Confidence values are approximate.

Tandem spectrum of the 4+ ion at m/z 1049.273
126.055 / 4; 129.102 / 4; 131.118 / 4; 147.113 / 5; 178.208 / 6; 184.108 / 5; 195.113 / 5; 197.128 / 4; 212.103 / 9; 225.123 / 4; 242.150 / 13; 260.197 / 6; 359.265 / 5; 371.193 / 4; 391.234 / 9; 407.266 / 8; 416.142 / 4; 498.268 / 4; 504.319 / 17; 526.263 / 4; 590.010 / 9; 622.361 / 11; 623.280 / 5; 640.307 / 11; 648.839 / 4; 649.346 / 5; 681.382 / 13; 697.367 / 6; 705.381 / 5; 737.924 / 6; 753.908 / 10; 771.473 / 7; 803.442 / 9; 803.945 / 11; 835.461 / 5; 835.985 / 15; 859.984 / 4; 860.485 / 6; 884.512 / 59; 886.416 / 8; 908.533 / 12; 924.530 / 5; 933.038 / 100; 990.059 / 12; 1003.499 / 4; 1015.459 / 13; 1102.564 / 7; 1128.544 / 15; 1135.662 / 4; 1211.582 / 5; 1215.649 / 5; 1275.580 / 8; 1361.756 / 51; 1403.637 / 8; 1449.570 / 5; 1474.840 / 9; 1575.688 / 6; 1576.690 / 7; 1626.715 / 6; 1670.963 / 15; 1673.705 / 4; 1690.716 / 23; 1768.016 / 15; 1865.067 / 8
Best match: LQEEEKEELM[Oxidation]QGDDPNGSGINPPPVLPENIHNNALVLK
Match confidence: 99%
Modifications: oxidation on M10
Matched intensity: 83%
Precursor neutral mass: 4193.063 Da
What each peak is:
y1-H2O 129.10
y1 147.11
internal-PN-CO 184.11
internal-PP 195.11
internal-PV 197.13
internal-PN 212.10
b2-NH3 225.12
b2 242.15
y2 260.20
y3 359.27
b3 371.19
internal-PPPV 391.23
internal-PPVL 407.27
internal-QGDD 416.14
internal-PPPVL 504.32
internal-PNGSGI 526.26
y16+++ 590.01
y17+++ 622.36
y12++ 681.38
y13++ 737.92
y7 771.47
y24+++ 835.46
y15++ 835.99
y16++ 884.51
b7 886.42
y8 908.53
y17-NH3++ 924.53
y17++ 933.04
y18++ 990.06
b8 1015.46
b9 1128.54
y10 1135.66
b10-CH4SO 1211.58
b10 1275.58
y12 1361.76
b11 1403.64
y13 1474.84
b13 1575.69
b13 13C 1576.69
b14-CH4SO 1626.72
y15 1670.96
b14 1690.72
y16 1768.02
y17 1865.07

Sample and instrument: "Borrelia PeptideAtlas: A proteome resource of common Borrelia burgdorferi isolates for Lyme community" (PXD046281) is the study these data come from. Organism: Borreliella burgdorferi. Recorded for this sample: run type: fraction series; strain: B31-5A4; extract: total proteome, high pH reversed-phase fractionation; fraction: fraction 13.